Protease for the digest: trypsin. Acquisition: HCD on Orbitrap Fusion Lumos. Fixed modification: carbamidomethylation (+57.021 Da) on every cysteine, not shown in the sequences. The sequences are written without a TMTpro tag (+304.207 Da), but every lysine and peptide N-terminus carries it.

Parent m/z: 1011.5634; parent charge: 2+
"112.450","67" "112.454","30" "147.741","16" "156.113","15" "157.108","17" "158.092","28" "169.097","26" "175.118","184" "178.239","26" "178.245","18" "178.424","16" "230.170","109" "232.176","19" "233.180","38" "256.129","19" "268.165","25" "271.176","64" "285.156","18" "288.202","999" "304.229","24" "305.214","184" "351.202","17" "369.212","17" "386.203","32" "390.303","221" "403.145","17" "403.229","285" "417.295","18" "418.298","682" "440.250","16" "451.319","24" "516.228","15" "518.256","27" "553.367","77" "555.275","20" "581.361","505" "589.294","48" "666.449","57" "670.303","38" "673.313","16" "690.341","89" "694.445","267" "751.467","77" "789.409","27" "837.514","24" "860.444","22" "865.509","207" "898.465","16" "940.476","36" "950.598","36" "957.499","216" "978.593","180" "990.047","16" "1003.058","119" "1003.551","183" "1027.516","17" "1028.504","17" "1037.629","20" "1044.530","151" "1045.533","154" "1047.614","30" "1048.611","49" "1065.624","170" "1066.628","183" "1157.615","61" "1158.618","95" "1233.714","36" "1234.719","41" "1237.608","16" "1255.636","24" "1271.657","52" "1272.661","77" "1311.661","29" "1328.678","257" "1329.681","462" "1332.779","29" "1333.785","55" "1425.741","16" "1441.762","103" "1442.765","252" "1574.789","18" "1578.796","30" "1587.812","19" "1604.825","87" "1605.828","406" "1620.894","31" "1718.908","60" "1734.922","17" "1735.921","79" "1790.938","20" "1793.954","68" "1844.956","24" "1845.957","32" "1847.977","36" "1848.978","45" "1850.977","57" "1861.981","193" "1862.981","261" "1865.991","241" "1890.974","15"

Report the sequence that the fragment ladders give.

Precursor m/z = 1011.5634, charge = 2+, neutral mass = 2021.112 Da.

y-ion ladder, read starting at the C-terminus, from H2O plus a proton (19.018):
y1 175.118: +156.100 = R
y2 288.202: +113.084 = L/I
y3 403.229: +115.027 = D
y4 518.256: +115.027 = D
y5 589.294: +71.038 = A
y6 690.341: +101.047 = T
y7 789.409: +99.068 = V
y8 860.444: +71.035 = A
y9 957.499: +97.055 = P
y10 1044.530: +87.031 = S
y11 1157.615: +113.085 = L/I
y12 1271.657: +114.042 = N
y13 1328.678: +57.021 = G
y14 1441.762: +113.084 = L/I
y15 1604.825: +163.063 = Y
Last y -> MH+ (whole peptide): 417.29 = L/I with the terminal +304.21

b ions read from the N-terminal end; the starting point is a proton (1.007):
b1 418.298: +417.291 = L/I with the terminal +304.21
b2 581.361: +163.063 = Y
b3 694.445: +113.084 = L/I
b4 751.467: +57.022 = G
b5 865.509: +114.042 = N
b6 978.593: +113.084 = L/I
b7 1065.624: +87.031 = S
b9 1233.714: +168.090 = tentatively A + P, order unknown
b10 1332.779: +99.065 = V
b? 1734.922: +402.143 = a gap that this step does not resolve
(MH+ - H2O) less the final b ion: 269.19 = tentatively L/I + R, order unknown

For the matched peptide, LYIGNLSPAVTADDLR, the calculated mass is 2021.112 Da. These steps cannot tell L from I.

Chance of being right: 0.99
Ion assignments:
175.118  y1+
288.202  y2+
403.229  y3+
518.256  y4+
589.294  y5+
690.341  y6+
789.409  y7+
860.444  y8+
957.499  y9+
1044.530  y10+
1157.615  y11+
1271.657  y12+
1328.678  y13+
1441.762  y14+
1604.825  y15+
418.298  b1+
581.361  b2+
694.445  b3+
751.467  b4+
865.509  b5+
978.593  b6+
1065.624  b7+
1233.714  b9+
1332.779  b10+
1734.922  b14+
157.108  y1-H2O+
158.092  y1-NH3+
271.176  y2-NH3+
386.203  y3-NH3+
673.313  y6-NH3+
940.476  y9-NH3+
1311.661  y13-NH3+
1587.812  y15-NH3+
1047.614  b7-H2O+
390.303  a1+
553.367  a2+
666.449  a3+
837.514  a5+
950.598  a6+
1037.629  a7+
169.097  internal PA
256.129  internal SPA
268.165  internal PAV
285.156  internal IGN
369.212  internal LSPA
403.145  internal TADD
440.250  internal PAVTA
555.275  internal PAVTAD
305.214  intact tag
1045.533  y10+ 13C
1066.628  b7+ 13C
1234.719  b9+ 13C
1272.661  y12+ 13C